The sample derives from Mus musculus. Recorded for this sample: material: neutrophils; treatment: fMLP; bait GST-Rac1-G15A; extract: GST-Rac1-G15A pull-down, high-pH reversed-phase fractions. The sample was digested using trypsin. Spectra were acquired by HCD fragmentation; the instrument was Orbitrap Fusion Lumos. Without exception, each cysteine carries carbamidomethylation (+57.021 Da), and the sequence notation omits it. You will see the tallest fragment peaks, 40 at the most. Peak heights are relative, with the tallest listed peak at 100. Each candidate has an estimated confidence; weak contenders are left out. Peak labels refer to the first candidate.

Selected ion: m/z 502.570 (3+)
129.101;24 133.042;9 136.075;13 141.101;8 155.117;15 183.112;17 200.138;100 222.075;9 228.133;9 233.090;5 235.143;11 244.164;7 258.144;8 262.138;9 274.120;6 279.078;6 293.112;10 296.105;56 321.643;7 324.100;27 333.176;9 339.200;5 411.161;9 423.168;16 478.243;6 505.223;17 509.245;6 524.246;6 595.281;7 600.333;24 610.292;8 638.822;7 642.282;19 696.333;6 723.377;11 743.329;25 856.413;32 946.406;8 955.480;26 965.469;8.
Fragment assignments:
- 133.042: immonium C(cam)
- 136.075: immonium Y
- 200.138: a2
- 228.133: b2
- 262.138: y2
- 274.120: int. IC
- 296.105: int. CY-CO
- 321.643: y6++
- 324.100: int. CY
- 333.176: y3
- 411.161: int. THGD
- 423.168: int. CYV
- 478.243: y9++
- 505.223: y5
- 642.282: y6
- 696.333: y12++
- 743.329: y7
- 856.413: y8
- 955.480: y9
Putative peptide: NICYVITHGDAKD
Match probability: 0.99
PTMs: only the fixed ones; Formula: C64H100N18O22S; Calculated mass: 1504.6980 Da; Bond coverage: 9 of 12; Neutral mass: 1504.688 Da; Cleavage: one end was not made by the enzyme; Residues the ladder does not order: C3-Y4, G9-D10, K12-D13